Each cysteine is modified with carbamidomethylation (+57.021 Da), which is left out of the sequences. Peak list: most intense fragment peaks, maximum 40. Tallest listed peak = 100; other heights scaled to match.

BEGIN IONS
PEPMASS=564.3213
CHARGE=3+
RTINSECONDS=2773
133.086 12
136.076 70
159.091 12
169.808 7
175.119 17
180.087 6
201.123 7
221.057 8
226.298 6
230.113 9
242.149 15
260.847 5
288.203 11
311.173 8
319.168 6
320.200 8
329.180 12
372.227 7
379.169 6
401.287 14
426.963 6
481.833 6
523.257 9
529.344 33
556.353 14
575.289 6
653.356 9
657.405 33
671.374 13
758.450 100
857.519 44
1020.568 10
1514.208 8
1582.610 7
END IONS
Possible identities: {"LQSLQTYVTQQLIR": "confident"}
Mods: none | Theoretical neutral mass: 1689.9414 Da | Precursor mass error: +0.4 ppm | Share of listed intensity explained: 73% | Bond coverage: 10 of 13 | Measured neutral mass: 1689.942 Da
Explained peaks: 175.12 = y1+ +R, 288.20 = y2+ +I, 401.29 = y3+ +L, 529.34 = y4+ +Q, 657.41 = y5+ +Q, 758.45 = y6+ +T, 857.52 = y7+ +V, 242.15 = b2+ +LQ, 329.18 = b3+ +S, 671.37 = b6+ +LQT, 311.17 = b3-H2O+, 653.36 = b6-H2O+, 201.12 = int(SL), 230.11 = int(QT), 136.08 = imm Y

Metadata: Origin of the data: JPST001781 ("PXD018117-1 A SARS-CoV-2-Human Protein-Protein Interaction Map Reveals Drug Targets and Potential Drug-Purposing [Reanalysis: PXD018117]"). Peptides were produced with trypsin as the protease. Instrument used: Q Exactive Plus.